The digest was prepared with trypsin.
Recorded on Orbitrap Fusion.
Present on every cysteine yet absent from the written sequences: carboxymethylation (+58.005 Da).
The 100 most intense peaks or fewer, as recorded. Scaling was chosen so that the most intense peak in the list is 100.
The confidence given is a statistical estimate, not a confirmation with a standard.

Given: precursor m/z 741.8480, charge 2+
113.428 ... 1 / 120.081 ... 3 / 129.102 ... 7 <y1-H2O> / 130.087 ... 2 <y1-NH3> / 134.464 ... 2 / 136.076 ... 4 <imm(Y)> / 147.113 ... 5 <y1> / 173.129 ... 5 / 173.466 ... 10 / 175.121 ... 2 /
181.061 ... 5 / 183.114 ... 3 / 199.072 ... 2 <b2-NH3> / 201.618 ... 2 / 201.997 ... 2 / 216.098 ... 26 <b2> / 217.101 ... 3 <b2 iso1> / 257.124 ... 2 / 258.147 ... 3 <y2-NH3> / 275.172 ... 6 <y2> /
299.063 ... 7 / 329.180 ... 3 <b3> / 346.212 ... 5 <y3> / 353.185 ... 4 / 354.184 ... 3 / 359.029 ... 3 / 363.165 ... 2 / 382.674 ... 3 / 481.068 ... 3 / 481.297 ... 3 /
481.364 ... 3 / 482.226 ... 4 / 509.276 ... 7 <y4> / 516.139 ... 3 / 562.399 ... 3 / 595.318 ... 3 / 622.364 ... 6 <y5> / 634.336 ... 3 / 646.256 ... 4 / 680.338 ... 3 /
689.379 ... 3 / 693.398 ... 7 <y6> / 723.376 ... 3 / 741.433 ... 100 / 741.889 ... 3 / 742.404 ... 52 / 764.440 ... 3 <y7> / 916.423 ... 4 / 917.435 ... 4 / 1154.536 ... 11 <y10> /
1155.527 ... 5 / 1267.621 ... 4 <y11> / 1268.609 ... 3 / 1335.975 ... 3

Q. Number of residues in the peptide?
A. The peptide is 13 residues long.

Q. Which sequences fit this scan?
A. SQICDNAALYAQK - 0.99

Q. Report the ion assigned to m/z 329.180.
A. Peak m/z 329.180 -> b3: the first 3 residues (SQI), charge 1+.

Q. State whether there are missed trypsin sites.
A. No.

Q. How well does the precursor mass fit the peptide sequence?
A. The calculated m/z is 741.8483, so the error is -0.4 ppm.